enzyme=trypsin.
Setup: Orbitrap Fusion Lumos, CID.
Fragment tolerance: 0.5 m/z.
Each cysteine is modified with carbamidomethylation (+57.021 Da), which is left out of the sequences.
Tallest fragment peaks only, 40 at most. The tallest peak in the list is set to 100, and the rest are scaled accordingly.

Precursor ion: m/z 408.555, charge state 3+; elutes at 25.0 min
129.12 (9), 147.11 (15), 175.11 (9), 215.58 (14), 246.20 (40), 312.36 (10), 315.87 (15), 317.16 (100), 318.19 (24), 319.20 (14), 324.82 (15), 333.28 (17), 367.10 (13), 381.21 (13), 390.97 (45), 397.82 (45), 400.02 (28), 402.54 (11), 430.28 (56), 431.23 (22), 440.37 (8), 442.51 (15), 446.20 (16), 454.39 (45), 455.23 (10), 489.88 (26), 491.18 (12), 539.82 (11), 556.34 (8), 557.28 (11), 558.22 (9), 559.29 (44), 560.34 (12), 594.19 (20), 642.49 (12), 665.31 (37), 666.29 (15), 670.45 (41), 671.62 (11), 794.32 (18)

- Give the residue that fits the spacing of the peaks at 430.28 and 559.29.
  Here the gap is 129.01, a match for glutamate (E) with its residue mass of 129.04.

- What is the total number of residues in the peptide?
  A total of 13 residues.

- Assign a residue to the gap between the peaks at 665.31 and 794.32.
  They sit 129.01 apart, and that matches glutamate (E) (residue mass 129.04).

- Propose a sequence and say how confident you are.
  SAHAGGLAELAAR, probability 99%

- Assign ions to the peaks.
  175.11	y1+
215.58	y4++
246.20	y2+
315.87	y6++
317.16	y3+
333.28	b8++
367.10	b4+
397.82	b9++
402.54	p-H2O+++
430.28	y4+
431.23	y4+ iso1
454.39	b10++
489.88	b11++
559.29	y5+
560.34	y5+ iso1
594.19	b7+
665.31	b8+
666.29	b8+ iso1
794.32	b9+

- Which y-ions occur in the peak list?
  y1, y2, y3, y4, y5 and y6.